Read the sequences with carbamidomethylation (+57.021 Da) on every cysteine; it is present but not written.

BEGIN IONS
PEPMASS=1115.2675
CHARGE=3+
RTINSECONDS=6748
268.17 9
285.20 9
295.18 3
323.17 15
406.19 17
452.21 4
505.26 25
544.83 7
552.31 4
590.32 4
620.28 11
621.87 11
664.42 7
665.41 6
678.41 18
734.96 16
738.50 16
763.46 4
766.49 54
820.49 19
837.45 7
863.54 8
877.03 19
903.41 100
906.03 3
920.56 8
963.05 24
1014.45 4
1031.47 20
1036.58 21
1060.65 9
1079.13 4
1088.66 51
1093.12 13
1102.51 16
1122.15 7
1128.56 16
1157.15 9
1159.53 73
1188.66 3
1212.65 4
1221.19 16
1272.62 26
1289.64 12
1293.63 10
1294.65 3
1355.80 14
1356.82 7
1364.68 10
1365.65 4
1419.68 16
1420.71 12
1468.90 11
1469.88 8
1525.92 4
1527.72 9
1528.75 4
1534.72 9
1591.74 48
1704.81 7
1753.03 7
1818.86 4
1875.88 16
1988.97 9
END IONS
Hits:
1) RKPLASLPGPAPGILGNIGDFLGAQPWDVCAR	99%
Explained intensity: 87%
Protein's organism: Myxococcus xanthus
Precursor neutral mass: 3342.781 Da
Order taken from the database: R1-K2, P3-L7, P10-A11, P12-G13, P26-W27, C30-R32
Explained peaks: 268.17 internal-LPG, 285.20 b2, 323.17 internal-PGPA, 406.19 y3, 452.21 y7²⁺, 505.26 y4, 544.83 b11²⁺, 552.31 internal-PGILGN, 620.28 y5, 621.87 b13²⁺, 678.41 b14²⁺, 734.96 b15²⁺, 738.50 a7, 763.46 b16²⁺, 766.49 b7, 820.49 b17²⁺, 863.54 b8, 877.03 b18²⁺, 903.41 y7, 920.56 b9, 963.05 b20²⁺, 1014.45 y8-NH3, 1031.47 y8, 1036.58 b21²⁺, 1088.66 b11, 1093.12 b22²⁺, 1102.51 y9, 1128.56 y21²⁺, 1157.15 b24²⁺, 1159.53 y10, 1221.19 b25²⁺, 1272.62 y11, 1289.64 y25²⁺, 1355.80 b14, 1419.68 y12, 1468.90 b15, 1525.92 b16, 1534.72 y13, 1591.74 y14, 1704.81 y15, 1753.03 b18, 1818.86 y16, 1875.88 y17, 1988.97 y18

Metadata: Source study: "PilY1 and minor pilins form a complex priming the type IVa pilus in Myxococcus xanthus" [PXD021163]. Source species: Myxococcus xanthus DK 1622. Conditions of this sample: strain: DK1622 derivative. Digestion enzyme: trypsin. Instrument for these spectra: Q Exactive.